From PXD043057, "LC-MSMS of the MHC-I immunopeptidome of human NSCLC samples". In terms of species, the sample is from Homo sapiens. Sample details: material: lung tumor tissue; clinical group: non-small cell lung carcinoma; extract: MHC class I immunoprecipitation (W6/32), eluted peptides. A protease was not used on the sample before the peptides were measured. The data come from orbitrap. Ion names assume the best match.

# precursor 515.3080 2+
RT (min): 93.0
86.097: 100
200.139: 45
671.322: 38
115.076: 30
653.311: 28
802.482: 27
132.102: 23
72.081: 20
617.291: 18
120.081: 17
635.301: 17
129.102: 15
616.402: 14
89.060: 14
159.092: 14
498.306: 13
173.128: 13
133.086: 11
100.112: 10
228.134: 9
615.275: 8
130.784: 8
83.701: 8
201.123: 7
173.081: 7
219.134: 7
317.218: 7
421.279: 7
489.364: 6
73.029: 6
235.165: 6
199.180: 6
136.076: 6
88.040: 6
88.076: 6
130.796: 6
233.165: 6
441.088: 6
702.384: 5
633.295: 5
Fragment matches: 317.218 [y3 +AKV]; 616.402 [y6 +SLV]; 802.482 [y7 +W]; 228.134 [b2 +NL]; 200.139 [a2]; 72.081 [imm(V)]; 86.097 [imm(L/I)]; 159.092 [imm(W)]
Proposed peptides:
1. NLWSLVAKV - 90%
Mods: none
Cleavages seen: 3 of 8
From protein: Zinc finger BED domain-containing protein 4 (ZBED4, O75132)
Protein positions: 1063-1071
Taxon: Homo sapiens